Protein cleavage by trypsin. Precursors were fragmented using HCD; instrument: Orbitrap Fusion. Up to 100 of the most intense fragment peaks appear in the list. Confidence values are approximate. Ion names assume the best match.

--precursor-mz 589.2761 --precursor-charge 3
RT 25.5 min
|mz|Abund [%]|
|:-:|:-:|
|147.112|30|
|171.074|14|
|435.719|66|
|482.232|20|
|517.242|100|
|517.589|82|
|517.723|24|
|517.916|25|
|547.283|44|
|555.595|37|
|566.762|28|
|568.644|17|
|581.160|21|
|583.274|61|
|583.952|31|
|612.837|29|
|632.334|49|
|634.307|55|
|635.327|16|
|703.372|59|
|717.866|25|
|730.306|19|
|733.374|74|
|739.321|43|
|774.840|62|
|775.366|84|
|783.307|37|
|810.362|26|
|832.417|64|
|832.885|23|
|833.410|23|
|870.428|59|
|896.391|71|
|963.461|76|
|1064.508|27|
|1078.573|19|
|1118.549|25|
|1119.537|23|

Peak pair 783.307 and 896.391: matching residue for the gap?
It works out to 113.084, which fits leucine or isoleucine (L/I) (residue mass 113.084).

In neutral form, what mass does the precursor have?
Result 1764.806 Da; calc: (m/z − 1.00728) × 3.

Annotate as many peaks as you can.
147.112 -> y(1) +K, 634.307 -> y(6), 733.374 -> y(7) +V, 870.428 -> y(8) +H, 435.719 -> y(8)^2+, 717.866 -> y(12)^2+, 775.366 -> y(13)^2+ +D, 832.885 -> y(14)^2+ +D, 555.595 -> y(14)^3+, 783.307 -> b(6), 896.391 -> b(7) +I, 566.762 -> b(9)^2+ +HV, 739.321 -> b(12)^2+ +DTE, 774.840 -> b(13)^2+ +A, 810.362 -> b(14)^2+ +A, 730.306 -> b(12)-H2O^2+, 583.274 -> precursor-H2O^3+

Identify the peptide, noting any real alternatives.
TDDHQWIHVDTEAAK
Confidence in the match: 99%